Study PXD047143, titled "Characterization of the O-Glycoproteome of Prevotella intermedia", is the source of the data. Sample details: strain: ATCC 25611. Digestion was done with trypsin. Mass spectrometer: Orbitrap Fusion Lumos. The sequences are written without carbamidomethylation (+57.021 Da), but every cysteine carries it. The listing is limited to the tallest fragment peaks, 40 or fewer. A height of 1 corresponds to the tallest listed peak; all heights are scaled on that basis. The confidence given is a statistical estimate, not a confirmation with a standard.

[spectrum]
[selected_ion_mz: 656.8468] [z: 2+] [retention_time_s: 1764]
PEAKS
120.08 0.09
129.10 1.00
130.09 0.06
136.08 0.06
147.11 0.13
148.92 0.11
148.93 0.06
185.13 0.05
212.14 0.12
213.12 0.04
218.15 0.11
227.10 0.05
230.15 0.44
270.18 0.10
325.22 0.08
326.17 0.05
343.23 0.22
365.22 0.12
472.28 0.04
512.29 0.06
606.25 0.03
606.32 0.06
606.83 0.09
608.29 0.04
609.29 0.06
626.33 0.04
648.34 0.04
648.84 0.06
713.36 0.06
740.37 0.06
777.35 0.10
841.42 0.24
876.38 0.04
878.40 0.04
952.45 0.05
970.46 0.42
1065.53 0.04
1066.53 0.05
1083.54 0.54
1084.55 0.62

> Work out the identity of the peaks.
imm. F at 120.08 | y1-H2O at 129.10 | y1-NH3 at 130.09 | y1 at 147.11 | b2-H2O at 212.14 | b2-NH3 at 213.12 | y2 at 218.15 | b2 at 230.15 | b3-H2O at 325.22 | b3 at 343.23 | y3 at 365.22 | b4 at 472.28 | y4 at 512.29 | y10++ at 606.32 | y10++ isotope at 606.83 | y5 at 626.33 | y6 at 740.37 | y7 at 841.42 | y8-H2O at 952.45 | y8 at 970.46 | y9-H2O at 1065.53 | y9-NH3 at 1066.53 | y9 at 1083.54 | y9 isotope at 1084.55

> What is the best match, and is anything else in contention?
TKIETNNFFAK
Confidence: 99%

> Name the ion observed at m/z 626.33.
Ion y5 is the peak at m/z 626.33: the last 5 residues (NFFAK), charge 1+.

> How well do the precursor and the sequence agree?
The calculated m/z is 656.8484, so the error is -2.5 ppm.